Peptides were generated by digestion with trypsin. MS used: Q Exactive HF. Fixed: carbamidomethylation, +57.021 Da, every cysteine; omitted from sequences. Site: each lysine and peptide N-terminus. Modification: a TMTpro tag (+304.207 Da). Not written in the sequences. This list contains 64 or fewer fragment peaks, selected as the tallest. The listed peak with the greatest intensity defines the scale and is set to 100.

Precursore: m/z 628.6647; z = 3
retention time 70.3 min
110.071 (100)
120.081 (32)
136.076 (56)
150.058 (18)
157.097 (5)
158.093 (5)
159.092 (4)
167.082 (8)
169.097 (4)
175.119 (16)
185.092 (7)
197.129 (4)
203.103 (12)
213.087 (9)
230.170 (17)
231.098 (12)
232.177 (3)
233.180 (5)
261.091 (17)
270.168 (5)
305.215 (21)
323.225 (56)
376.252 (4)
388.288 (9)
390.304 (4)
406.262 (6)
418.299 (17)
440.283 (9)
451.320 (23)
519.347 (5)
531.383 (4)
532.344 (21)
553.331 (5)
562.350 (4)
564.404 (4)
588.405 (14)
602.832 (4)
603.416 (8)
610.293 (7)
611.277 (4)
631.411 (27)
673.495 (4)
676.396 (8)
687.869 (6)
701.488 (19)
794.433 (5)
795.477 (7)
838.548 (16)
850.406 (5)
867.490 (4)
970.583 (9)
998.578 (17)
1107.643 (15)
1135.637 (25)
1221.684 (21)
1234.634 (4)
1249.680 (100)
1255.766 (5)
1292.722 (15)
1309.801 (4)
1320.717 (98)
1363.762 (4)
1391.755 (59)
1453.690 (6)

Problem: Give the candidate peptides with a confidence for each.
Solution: LLGIHCHNAALTEM
Certainty: high, 99%

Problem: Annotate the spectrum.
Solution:
110.07: imm H
1249.68: b8
1320.72: b9
1391.76: b10
1135.64: b7
1221.68: a8
305.22: cleaved tag
701.49: b4
150.06: y1
261.09: y2-H2O
418.30: b1
998.58: b6
838.55: b5
1107.64: a7
1292.72: a9
588.41: b3
203.10: internal TE-CO
231.10: internal TE
213.09: internal TE-H2O
970.58: a6
687.87: b10-NH3²⁺
1363.76: a10
531.38: b2
390.30: a1
673.50: a4

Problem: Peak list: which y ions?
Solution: y1.